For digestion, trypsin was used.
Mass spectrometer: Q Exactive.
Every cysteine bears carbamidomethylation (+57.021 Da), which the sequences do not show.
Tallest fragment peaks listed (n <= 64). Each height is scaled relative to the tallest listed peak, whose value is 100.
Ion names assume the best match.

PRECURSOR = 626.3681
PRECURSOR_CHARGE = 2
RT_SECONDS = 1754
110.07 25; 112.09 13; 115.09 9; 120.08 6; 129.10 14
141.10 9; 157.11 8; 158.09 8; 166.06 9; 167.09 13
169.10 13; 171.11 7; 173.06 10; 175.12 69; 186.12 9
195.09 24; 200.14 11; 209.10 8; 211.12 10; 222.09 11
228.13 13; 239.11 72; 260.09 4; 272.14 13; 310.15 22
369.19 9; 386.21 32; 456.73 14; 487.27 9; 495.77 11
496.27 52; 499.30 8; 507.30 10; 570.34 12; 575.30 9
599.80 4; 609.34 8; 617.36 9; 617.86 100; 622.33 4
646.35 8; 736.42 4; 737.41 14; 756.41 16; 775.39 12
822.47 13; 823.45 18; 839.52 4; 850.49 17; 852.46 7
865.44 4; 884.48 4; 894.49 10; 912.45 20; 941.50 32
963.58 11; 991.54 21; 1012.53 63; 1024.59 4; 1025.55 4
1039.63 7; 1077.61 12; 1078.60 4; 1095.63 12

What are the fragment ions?
112.09  immonium R-NH3
157.11  y1-H2O
158.09  y1-NH3
175.12  y1
211.12  b2-NH3
272.14  y2-NH3
617.36  precursor-H2O^2
617.86  precursor-NH3^2
737.41  b8
839.52  y8
850.49  b9
963.58  b10
1024.59  y10
1077.61  b11
1078.60  y11-NH3
1095.63  y11

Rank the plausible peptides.
  RAQGPGGLILNR (firm, 99%)

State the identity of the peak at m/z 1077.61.
The ion observed at m/z 1077.61 is b11. It represents the first 11 residues (RAQGPGGLILN), charge 1+.

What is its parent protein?
Uncharacterized protein (FRAAL1481, Q0RQN6), residues 50 to 61.

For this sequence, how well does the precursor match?
That is an error of +0.7 ppm, since the calculated m/z is 626.3677.